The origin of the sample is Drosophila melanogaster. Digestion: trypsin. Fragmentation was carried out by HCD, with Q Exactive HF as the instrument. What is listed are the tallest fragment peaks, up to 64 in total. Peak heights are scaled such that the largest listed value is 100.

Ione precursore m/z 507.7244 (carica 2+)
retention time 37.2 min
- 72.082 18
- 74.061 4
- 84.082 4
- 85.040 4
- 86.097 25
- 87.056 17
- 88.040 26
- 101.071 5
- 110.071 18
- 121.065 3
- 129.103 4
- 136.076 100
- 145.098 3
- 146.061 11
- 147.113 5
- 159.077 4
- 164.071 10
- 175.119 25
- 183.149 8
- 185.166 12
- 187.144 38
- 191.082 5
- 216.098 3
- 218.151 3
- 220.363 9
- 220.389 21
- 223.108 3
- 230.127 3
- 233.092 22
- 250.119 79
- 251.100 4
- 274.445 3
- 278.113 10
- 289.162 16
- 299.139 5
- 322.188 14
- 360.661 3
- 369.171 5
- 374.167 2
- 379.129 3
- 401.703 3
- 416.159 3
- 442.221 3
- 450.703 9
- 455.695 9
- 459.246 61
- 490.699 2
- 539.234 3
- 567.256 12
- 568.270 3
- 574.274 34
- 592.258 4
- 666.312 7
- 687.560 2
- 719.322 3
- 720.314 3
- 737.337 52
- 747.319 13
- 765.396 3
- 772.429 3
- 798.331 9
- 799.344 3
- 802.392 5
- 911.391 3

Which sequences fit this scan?
NYYDHFR (0.99)

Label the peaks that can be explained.
136.076 → Imm-Y
250.119 → a2
459.246 → y3
737.337 → y5
574.274 → y4
88.040 → Imm-D
175.119 → y1
110.071 → Imm-H
87.056 → a1
322.188 → y2
278.113 → b2
450.703 → y6^2
369.171 → y5^2
416.159 → internal YDH
442.221 → y3-NH3
719.322 → y5-H2O
720.314 → y5-NH3
360.661 → y5-NH3^2

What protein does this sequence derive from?
Protein Obscurin (Obsc, A8DYP0), residues 3461 to 3467.